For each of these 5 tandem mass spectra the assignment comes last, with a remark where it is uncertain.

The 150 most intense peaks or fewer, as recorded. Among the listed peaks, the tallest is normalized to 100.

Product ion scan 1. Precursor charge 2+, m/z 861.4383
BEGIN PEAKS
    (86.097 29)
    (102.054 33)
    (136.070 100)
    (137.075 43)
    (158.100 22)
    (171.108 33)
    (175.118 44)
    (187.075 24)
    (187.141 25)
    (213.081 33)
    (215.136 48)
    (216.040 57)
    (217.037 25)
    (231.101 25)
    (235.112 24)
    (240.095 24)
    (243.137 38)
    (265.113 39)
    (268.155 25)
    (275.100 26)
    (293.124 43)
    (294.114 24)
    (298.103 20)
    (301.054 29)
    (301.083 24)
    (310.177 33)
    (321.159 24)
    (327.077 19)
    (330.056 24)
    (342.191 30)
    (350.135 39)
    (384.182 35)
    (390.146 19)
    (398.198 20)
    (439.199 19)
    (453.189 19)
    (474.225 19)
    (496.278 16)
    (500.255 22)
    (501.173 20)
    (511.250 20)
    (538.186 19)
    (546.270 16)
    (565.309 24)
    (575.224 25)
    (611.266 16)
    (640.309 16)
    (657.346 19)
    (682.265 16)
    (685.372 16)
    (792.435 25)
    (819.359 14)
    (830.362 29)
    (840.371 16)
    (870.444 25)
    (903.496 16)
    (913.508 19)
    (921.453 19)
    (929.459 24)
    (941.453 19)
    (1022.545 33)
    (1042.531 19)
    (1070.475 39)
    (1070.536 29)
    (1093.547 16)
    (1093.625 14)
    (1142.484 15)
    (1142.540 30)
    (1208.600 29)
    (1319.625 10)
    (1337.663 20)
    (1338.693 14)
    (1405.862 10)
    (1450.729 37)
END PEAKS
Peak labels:
mz,ion
86.097,imm L/I
102.054,imm E
175.118,y1
321.159,y2-NH3
496.278,b5-H2O
565.309,y4
792.435,y6
1022.545,y8
1093.547,y9
1208.600,y10
1319.625,y11-H2O
1450.729,y12
Proposed sequence: VATLEDATEQVNLYR
Probability: 0.99

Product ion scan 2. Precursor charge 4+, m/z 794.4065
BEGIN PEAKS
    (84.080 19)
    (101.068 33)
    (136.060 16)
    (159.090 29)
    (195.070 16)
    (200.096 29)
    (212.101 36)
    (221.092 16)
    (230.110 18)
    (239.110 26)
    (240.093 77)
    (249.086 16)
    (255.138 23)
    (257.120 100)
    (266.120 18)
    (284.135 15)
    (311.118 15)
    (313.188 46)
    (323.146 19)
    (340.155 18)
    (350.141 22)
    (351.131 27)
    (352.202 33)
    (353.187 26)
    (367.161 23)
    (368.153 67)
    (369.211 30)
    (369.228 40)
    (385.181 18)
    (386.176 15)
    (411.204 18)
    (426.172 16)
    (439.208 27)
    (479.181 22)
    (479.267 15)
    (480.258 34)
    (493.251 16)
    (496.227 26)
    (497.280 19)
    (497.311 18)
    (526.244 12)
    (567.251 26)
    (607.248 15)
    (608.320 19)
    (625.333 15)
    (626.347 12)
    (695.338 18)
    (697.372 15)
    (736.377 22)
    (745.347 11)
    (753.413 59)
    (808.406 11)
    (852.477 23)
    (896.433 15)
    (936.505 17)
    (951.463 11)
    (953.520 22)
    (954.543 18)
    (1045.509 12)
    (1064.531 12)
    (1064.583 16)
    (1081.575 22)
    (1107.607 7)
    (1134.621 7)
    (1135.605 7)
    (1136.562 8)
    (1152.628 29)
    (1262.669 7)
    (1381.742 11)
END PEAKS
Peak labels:
mz,ion
159.090,imm W
313.188,b3
352.202,y3-NH3
369.228,y3
480.258,y4-NH3
497.280,y4
608.320,y5-NH3
625.333,y5
697.372,b6
736.377,y6-NH3
753.413,y6
808.406,b7-NH3
852.477,y7
936.505,y8-NH3
953.520,y8
1064.531,y9-NH3
1081.575,y9
1134.621,y10-H2O
1135.605,y10-NH3
1152.628,y10
1262.669,y11-H2O
1381.742,y12
Proposed sequence: LAQQQQQAQQQQWAQTQAQTVQQQPPR
Probability: 0.90

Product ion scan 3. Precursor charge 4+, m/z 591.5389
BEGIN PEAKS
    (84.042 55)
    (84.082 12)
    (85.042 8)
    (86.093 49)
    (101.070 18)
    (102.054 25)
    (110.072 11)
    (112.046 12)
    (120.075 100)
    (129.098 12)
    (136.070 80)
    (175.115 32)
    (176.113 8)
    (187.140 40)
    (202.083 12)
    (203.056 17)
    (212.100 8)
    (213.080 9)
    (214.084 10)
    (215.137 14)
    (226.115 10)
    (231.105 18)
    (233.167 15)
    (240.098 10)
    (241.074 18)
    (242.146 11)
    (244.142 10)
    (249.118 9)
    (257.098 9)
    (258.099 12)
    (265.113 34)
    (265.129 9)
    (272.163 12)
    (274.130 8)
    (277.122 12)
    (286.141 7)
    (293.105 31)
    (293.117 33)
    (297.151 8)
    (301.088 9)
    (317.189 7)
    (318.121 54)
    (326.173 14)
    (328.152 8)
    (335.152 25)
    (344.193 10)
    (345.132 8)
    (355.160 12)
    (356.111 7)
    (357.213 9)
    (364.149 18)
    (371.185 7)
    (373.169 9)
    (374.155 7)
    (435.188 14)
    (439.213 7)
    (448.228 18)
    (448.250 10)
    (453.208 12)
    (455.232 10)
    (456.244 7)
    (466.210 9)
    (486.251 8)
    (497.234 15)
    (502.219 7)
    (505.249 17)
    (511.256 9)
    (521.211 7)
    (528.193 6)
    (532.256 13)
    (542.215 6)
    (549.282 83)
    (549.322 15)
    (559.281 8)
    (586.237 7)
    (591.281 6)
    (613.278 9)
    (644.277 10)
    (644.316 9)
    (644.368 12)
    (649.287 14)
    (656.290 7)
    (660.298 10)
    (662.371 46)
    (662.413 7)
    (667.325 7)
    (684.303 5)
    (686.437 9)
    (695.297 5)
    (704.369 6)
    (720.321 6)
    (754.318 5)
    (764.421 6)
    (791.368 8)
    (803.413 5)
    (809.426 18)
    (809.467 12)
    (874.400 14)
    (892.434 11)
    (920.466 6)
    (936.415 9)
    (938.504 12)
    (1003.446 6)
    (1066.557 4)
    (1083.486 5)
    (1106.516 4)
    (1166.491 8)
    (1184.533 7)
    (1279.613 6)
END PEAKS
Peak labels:
mz,ion
84.082,imm K-NH3
86.093,imm L/I
101.070,imm Q
102.054,imm E
175.115,y1
293.117,b2
318.121,y2-NH3
335.152,y2
355.160,int KDE-H2O
364.149,b3
373.169,int KDE
435.188,b4
448.228,y3
532.256,y4-NH3
549.282,y4
644.368,y5-H2O
660.298,b6-H2O
662.371,y5
667.325,y16^3
809.426,y6
920.466,y7-H2O
1066.557,y8
1083.486,b9
1166.491,b10-H2O
1184.533,b10
Proposed sequence: YEAAKDEEFTLQEFLTIC[Carbamidomethyl]R
Probability: 0.99

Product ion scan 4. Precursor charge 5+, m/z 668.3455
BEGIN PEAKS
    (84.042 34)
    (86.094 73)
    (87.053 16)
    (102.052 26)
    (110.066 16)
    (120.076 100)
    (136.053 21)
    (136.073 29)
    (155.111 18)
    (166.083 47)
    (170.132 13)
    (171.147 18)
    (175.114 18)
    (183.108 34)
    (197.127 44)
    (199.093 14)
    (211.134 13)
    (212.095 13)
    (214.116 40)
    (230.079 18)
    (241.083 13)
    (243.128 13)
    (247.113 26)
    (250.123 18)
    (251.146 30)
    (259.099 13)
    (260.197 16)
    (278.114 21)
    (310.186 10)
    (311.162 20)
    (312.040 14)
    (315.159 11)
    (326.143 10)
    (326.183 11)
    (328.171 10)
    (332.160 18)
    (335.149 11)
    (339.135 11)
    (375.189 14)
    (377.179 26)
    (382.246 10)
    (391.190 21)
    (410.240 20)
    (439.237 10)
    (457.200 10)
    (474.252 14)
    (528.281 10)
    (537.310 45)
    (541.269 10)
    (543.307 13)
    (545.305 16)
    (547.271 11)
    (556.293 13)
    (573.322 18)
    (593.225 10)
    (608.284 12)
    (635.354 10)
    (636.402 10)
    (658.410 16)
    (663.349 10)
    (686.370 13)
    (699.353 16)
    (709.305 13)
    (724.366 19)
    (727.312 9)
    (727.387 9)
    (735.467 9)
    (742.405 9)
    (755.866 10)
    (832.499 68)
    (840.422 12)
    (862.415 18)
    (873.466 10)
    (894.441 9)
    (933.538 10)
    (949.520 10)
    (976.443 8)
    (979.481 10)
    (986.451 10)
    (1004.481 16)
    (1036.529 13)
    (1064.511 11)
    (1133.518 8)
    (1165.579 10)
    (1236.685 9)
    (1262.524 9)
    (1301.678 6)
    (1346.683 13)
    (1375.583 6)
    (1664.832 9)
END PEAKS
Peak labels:
mz,ion
86.094,imm L/I
247.113,b2
260.197,y2
328.171,b3-H2O
537.310,y4
755.866,b14^2
832.499,y7
894.441,b16^2
1064.511,b28^3
Proposed sequence: VM[Oxidation]VTSHLGRPTEGEYNEEFSLLPVVNYLK
Probability: 0.60

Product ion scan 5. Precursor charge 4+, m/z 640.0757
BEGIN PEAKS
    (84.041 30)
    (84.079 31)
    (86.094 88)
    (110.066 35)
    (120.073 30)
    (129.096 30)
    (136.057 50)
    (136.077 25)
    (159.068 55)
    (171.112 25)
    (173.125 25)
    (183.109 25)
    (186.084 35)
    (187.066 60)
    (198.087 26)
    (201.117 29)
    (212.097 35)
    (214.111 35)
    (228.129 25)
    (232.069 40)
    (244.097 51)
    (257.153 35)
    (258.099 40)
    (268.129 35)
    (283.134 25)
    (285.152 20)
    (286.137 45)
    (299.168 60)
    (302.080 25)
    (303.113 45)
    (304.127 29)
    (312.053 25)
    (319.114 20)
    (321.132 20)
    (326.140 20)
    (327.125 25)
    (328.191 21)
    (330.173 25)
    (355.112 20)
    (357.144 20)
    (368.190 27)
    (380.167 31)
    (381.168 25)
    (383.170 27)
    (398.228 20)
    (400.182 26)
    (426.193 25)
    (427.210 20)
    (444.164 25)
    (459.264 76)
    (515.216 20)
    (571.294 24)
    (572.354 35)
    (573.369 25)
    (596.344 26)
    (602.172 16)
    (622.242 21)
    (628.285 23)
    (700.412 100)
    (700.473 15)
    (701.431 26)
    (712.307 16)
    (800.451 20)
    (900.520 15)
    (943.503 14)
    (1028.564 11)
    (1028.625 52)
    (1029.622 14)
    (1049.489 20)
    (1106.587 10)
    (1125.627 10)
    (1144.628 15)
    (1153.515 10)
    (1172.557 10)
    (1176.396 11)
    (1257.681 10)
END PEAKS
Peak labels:
mz,ion
86.094,imm L/I
268.129,b3-H2O
286.137,b3
459.264,y4
572.354,y5
700.412,y6
900.520,y8
Proposed sequence: GEVVNAAC[Carbamidomethyl]AVDAGSIDQTVQLGQVR
Probability: 0.60

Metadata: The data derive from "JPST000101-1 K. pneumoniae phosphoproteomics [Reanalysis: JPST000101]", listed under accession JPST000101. The analysed material came from Klebsiella pneumoniae. Phosphoproteomics of bacteria using a phosphopeptide enrichment protocol designed to identify over 1000 phosphopeptides from a single bacterial sample, used to define serine/threonine phosphorylation motifs. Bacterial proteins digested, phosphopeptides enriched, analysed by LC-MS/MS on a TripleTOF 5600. Digest: trypsin. The measurements were made on TripleTOF 5600.